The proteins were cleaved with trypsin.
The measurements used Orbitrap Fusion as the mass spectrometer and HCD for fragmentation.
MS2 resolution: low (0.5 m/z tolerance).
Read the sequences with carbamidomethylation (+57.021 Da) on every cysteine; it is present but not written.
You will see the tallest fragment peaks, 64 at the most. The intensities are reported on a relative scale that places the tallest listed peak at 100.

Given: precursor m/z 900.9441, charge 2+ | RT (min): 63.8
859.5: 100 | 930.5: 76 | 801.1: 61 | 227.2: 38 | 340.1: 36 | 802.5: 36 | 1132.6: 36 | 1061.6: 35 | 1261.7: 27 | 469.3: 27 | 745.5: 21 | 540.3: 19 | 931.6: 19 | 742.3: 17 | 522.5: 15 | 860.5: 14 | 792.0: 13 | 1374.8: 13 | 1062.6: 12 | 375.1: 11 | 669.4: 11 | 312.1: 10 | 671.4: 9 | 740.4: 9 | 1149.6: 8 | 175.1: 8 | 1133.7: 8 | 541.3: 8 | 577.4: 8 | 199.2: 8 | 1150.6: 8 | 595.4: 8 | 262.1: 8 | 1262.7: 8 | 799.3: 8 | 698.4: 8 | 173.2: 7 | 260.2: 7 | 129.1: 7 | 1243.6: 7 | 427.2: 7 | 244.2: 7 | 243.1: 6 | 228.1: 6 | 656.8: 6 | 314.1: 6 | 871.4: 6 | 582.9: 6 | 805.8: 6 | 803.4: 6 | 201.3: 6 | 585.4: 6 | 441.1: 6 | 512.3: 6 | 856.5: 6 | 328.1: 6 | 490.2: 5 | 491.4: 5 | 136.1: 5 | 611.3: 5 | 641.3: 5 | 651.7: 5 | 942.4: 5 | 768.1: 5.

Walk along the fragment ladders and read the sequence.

Precursor m/z = 900.9441, charge = 2+, neutral mass = 1799.874 Da.

y fragments, read from the C-terminus, starting with one water and one proton (19.018):
y1 175.1: +156.1 = R
y2 262.1: +87.0 = S
y3 375.1: +113.0 = L/I
y4 490.2: +115.1 = D
y5 577.4: +87.2 = S
y7 745.5: +168.1 = possibly A + P
y8 802.5: +57.0 = G
y9 859.5: +57.0 = G
y10 930.5: +71.0 = A
y11 1061.6: +131.1 = M
y12 1132.6: +71.0 = A
y13 1261.7: +129.1 = E
y14 1374.8: +113.1 = L/I
Spacing between the final y ion and MH+: 426.1 = unidentified residues

b series, reading in from the N-terminus, initial value a proton (1.007):
b2 201.3: +200.3 = possibly A + E, or L/I + S, or T + V
b4 427.2: +225.9 = possibly E + P, or L/I + L/I
b5 540.3: +113.1 = L/I
b6 669.4: +129.1 = E
b7 740.4: +71.0 = A
b8 871.4: +131.0 = M

Partial sequence: (200.3 Da)(225.9 Da)LEAMAGG(168.1 Da)SDLSR. Mass does not tell L from I, so L stands for either.

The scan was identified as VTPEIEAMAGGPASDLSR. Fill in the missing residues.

200.3 = VT (calculated 200.116)
225.9 = PE (calculated 226.095)
168.1 = PA (calculated 168.090)
The whole peptide comes to 1799.872 Da, against 1799.874 measured.

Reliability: 99%
Marked peaks: 175.1 (y1), 262.1 (y2), 375.1 (y3), 490.2 (y4), 577.4 (y5), 745.5 (y7), 802.5 (y8), 859.5 (y9), 930.5 (y10), 1061.6 (y11), 1132.6 (y12), 1261.7 (y13), 1374.8 (y14), 801.1 (y16++), 201.3 (b2), 427.2 (b4), 540.3 (b5), 669.4 (b6), 740.4 (b7), 871.4 (b8), 244.2 (y2-H2O), 1243.6 (y13-H2O), 792.0 (y16-H2O++), 173.2 (a2), 512.3 (a5), 522.5 (b5-H2O or y11-H2O++), 541.3 (b5 13C), 803.4 (y8 13C), 860.5 (y9 13C), 931.6 (y10 13C), 1062.6 (y11 13C), 1133.7 (y12 13C), 1262.7 (y13 13C)